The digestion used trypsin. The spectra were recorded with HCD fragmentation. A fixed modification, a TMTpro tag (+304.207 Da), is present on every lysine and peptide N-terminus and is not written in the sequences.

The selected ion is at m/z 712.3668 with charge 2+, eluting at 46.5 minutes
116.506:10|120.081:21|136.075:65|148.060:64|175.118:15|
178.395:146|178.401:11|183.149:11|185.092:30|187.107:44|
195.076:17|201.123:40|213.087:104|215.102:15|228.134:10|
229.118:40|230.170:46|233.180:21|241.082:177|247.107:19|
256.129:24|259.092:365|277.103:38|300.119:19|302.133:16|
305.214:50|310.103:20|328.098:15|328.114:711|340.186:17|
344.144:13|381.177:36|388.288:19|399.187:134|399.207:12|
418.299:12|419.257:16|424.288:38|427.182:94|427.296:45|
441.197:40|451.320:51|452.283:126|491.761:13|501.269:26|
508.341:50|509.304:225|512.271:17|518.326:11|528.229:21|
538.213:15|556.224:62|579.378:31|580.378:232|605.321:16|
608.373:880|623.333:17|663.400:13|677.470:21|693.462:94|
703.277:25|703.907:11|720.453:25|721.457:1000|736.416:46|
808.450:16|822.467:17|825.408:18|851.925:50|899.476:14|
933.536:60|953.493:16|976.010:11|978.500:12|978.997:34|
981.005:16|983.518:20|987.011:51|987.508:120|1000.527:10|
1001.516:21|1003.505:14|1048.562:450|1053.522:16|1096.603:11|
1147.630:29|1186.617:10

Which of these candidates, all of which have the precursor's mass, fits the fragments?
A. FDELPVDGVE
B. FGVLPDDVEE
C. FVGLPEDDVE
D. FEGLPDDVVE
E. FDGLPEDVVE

B - FGVLPDDVEE.

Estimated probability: 99%
Assignments: 721.46 (b4), 608.37 (b3), 328.11 (int PDD), 1048.56 (b7), 259.09 (y2-H2O), 580.38 (a3), 509.30 (b2), 452.28 (b1), 213.09 (int PD), 693.46 (a4), 427.18 (int PDDV), 148.06 (y1), 556.22 (int PDDVE), 933.54 (b6), 305.21 (whole tag), 187.11 (int DV-CO), 229.12 (int VE), 441.20 (int LPDD), 201.12 (int VE-CO), 277.10 (y2), 424.29 (a1), 185.09 (int PD-CO), 1147.63 (b8), 703.28 (y6), 120.08 (immonium F), 215.10 (int DV), 344.14 (int DVE)